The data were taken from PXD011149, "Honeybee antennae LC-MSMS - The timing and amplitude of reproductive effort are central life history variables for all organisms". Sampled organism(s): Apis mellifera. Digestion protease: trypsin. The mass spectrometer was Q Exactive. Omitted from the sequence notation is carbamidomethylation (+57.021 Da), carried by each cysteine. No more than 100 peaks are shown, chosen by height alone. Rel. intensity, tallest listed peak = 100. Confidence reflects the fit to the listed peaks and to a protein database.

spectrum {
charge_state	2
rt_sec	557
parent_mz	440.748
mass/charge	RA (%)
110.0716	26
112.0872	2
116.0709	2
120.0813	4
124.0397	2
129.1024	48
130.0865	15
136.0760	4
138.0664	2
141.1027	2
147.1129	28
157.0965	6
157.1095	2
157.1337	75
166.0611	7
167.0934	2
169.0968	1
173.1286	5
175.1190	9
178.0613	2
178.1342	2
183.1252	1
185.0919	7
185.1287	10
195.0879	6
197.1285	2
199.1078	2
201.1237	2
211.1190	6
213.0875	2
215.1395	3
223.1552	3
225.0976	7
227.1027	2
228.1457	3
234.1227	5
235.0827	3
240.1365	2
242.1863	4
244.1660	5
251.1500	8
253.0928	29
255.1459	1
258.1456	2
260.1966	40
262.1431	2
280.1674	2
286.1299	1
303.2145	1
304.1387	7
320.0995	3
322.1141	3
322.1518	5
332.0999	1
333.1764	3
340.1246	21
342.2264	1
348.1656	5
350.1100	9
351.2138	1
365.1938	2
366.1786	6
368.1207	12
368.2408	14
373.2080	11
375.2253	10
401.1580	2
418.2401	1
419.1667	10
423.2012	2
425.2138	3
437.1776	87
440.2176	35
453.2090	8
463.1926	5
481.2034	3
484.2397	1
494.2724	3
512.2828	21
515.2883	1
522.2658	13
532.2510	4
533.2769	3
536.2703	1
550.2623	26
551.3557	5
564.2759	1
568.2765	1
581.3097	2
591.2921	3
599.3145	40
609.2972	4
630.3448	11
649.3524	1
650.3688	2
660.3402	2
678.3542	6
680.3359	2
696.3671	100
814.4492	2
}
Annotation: 696.3671 = y6, 437.1776 = internal PSHD, 157.1337 = a2, 129.1024 = y1-H2O, 260.1966 = y2, 599.3145 = y5, 253.0928 = internal HD, 147.1129 = y1, 110.0716 = imm(H), 550.2623 = internal PSHDI, 512.2828 = y4, 340.1246 = internal SHD, 130.0865 = y1-NH3, 375.2253 = y3, 185.1287 = b2, 453.2090 = internal SHDI, 304.1387 = internal PSH-H2O, 185.0919 = internal PS, 225.0976 = internal SH, 366.1786 = internal HDI, 157.0965 = internal PS-CO, 678.3542 = y6-H2O, 322.1518 = internal PSH, 242.1863 = y2-H2O, 322.1141 = internal SHD-H2O, 494.2724 = y4-H2O, 581.3097 = y5-H2O
Proposed sequence: ALPSHDIK
Confidence in the match: confident, 99%
PTMs: none
Elemental formula: C39H65N11O12
Calculated mass: 879.4814 Da
Backbone bonds with an ion: 6 of 7
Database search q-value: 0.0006
Source protein: Farnesol dehydrogenase (LOC412458, A0A7M7MPK3)
Residues: 25-32